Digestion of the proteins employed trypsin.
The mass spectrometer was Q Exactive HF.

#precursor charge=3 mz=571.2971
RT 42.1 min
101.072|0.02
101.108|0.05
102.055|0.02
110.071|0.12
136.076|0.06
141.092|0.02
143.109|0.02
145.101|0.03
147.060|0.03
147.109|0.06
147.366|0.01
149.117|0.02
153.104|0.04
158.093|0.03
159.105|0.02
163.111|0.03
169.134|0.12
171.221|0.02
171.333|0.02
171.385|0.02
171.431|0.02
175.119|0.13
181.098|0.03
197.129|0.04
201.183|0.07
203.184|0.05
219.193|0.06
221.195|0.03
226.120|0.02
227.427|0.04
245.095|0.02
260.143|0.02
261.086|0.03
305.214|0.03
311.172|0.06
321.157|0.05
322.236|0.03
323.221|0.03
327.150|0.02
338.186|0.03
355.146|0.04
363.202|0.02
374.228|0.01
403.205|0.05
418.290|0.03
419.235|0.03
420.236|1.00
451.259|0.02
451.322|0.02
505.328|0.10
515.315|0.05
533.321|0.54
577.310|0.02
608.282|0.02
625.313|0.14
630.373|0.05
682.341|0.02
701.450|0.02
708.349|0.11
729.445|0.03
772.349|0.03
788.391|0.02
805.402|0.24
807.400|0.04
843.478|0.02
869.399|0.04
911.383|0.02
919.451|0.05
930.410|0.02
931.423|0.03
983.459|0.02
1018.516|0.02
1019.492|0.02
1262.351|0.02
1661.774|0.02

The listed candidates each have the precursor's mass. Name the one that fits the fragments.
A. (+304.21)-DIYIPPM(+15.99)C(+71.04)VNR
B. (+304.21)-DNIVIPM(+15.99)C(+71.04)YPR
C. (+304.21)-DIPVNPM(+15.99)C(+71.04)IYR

Answer: C
Number of matched b and y ions: 3 for A, 2 for B and 12 for C.

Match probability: 85%
Ions assigned:
136.076 immonium Y
158.093 y1-NH3
169.134 int PV-CO
175.119 y1
197.129 int PV
245.095 int PM(+15.99)
305.214 whole tag
311.172 int PVN
321.157 y2-NH3
338.186 y2
420.236 b1
451.259 y3
505.328 a2
515.315 b2-H2O
533.321 b2
608.282 y4-NH3
625.313 y4
630.373 b3
701.450 a4
708.349 y5-CH4SO
729.445 b4
772.349 y5
805.402 y6-CH4SO
843.478 b5
869.399 y6
983.459 y7
1018.516 y8-CH4SO